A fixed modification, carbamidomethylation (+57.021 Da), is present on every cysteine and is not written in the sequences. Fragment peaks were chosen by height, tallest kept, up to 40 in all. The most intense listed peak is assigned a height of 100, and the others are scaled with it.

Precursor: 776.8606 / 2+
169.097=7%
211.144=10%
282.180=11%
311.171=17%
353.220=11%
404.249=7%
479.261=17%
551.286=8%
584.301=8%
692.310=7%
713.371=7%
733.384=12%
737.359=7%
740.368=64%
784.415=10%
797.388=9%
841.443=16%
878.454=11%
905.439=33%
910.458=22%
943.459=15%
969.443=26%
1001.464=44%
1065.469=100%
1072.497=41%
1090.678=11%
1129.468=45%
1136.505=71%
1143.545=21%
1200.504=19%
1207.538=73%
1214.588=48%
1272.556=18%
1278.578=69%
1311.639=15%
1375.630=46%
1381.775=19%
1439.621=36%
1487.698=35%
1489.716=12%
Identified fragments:
211.144 → b2
282.180 → b3
353.220 → b4
404.249 → y4
551.286 → y5
797.388 → y7
905.439 → y9-CH4SO
969.443 → y9
1065.469 → y10-CH4SO
1129.468 → y10
1136.505 → y11-CH4SO
1200.504 → y11
1207.538 → y12-CH4SO
1278.578 → y13-CH4SO
1375.630 → y14-CH4SO
1439.621 → y14
Candidate peptides:
- LPAAACGDM(ox)VM(ox)ASVK | very strong
Molecular formula: C63H109N17O22S3; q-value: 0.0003; Organism: Chlamydomonas reinhardtii

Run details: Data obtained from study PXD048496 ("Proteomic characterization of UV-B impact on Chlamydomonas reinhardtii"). Sample: Chlamydomonas reinhardtii. Conditions of this sample: material: cells, membrane-enriched pellet; treatment: control (UV-B blocked); time: 16 h; medium: High Salt Medium. Cleaved with trypsin. Spectra were acquired on Q Exactive HF.